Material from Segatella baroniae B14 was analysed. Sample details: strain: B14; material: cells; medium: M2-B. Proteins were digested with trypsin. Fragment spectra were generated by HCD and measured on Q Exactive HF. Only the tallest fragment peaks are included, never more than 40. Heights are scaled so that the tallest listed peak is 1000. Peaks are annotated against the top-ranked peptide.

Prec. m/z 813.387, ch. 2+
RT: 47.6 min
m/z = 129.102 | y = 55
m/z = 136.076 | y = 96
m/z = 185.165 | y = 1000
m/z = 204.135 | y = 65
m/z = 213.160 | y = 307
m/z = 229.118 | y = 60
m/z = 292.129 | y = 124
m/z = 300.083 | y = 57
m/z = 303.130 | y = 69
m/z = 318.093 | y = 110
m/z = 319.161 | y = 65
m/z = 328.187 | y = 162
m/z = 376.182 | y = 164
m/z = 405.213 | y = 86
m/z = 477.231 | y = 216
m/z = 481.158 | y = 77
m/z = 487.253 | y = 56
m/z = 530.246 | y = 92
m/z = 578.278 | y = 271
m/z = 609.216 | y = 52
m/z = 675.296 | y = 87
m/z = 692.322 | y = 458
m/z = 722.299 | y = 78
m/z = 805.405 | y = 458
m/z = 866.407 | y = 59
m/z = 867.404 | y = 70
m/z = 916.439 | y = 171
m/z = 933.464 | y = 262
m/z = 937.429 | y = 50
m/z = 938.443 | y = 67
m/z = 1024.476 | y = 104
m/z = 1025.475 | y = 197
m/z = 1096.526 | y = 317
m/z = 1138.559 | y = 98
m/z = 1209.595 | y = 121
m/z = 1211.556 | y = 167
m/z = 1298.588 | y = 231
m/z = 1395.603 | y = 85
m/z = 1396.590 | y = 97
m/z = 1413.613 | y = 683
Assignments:
m/z 204.14: y2 +GK
m/z 319.16: y3 +S(+27.99)
m/z 376.18: y4 +G
m/z 477.23: y5 +T
m/z 578.28: y6 +T
m/z 692.32: y7 +N
m/z 805.41: y8 +L
m/z 933.46: y9 +Q
m/z 1096.53: y10 +Y
m/z 1211.56: y11 +D
m/z 1298.59: y12 +S
m/z 1413.61: y13 +D
m/z 213.16: b2 +VI
m/z 328.19: b3 +D
m/z 530.25: b5 +SD
m/z 129.10: y1-H2O
m/z 1395.60: y13-H2O
m/z 1396.59: y13-NH3
m/z 675.30: b6-H2O
m/z 916.44: b8-H2O
m/z 185.17: a2
m/z 229.12: ID internal
m/z 292.13: YQ internal
m/z 300.08: DSD-H2O internal
m/z 318.09: DSD internal
m/z 405.21: YQL internal
m/z 481.16: DSDY internal
m/z 136.08: immonium Y
Sequence: VIDSDYQLNTTGS(+27.99)GK (90%)
PTMs: formylation on S13; Molecular formula: C68H108N18O28; Matched intensity: 86%; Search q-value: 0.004; Protein: Outer membrane protein (PBR_0331, D8DXY2); Taxon: Segatella baroniae; Observed mass: 1624.759 Da; Stretches of unproven order: V1-I2, G14-K15